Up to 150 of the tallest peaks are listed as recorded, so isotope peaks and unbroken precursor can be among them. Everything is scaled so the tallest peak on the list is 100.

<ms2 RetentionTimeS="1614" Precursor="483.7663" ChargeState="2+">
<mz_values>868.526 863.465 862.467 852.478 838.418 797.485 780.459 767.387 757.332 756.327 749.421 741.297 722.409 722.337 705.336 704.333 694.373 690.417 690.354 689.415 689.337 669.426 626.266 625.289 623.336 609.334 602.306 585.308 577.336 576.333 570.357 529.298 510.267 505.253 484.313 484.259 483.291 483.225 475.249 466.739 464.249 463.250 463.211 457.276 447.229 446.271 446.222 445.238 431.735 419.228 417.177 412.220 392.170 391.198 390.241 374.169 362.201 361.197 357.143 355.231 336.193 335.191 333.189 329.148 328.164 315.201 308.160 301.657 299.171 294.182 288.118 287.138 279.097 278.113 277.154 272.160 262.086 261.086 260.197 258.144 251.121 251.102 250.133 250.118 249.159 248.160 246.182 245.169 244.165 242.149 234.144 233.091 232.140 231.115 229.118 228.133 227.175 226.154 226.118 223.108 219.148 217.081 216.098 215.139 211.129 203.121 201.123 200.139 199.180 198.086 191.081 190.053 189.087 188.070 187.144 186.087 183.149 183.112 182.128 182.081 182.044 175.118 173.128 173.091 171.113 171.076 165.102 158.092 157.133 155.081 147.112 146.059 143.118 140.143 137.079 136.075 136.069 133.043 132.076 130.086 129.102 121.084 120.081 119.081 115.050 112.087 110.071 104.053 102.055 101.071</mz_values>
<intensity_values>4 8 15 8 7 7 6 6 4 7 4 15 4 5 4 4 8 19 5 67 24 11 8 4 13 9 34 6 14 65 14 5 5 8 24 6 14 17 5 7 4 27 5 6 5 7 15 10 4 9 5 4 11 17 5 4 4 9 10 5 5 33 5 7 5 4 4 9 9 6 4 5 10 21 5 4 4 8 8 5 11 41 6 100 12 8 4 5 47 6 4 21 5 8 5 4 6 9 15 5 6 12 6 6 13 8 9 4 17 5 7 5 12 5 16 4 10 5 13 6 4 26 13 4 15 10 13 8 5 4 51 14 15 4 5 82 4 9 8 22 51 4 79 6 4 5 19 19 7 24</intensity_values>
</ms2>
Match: NYLLQSTK
Confidence in the match: almost certain, 99%
Modified residues: none | Elemental formula: C43H71N11O14 | Error: -0.2 ppm | Bonds covered: 7 of 7 | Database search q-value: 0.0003 | Protein: Vacuolar protein sorting-associated protein 35 (LOC116306444, A0A6P8IYX6) | Position in protein: 151-158 | Order not fixed by the main ion series: none
Interpreted peaks: {"250.118": "a2", "136.075": "imm(Y)", "689.415": "y6", "576.333": "y5", "129.102": "y1-H2O", "147.112": "y1", "335.191": "y3", "463.250": "y4", "101.071": "imm(Q)", "130.086": "y1-NH3", "278.113": "b2", "690.417": "y6 M+1", "391.198": "b3", "446.222": "y4-NH3", "577.336": "y5 M+1", "251.121": "a2 M+1", "445.238": "y4-H2O", "261.086": "b2-NH3", "248.160": "y2", "852.478": "y7", "355.231": "int. LLQ", "390.241": "int. YLL", "447.229": "y4-NH3 M+1", "137.079": "imm(Y) M+1", "336.193": "y3 M+1", "475.249": "precursor-NH3(2+)", "374.169": "b3-NH3", "464.249": "y4 M+1"}

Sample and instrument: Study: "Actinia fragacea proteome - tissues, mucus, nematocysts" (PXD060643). The sample is from Actinia fragacea. Sample details: material: nematocysts; extract: SDT buffer protein extract, trypsin digest. The protease here was trypsin. The instrument used was Q Exactive HF.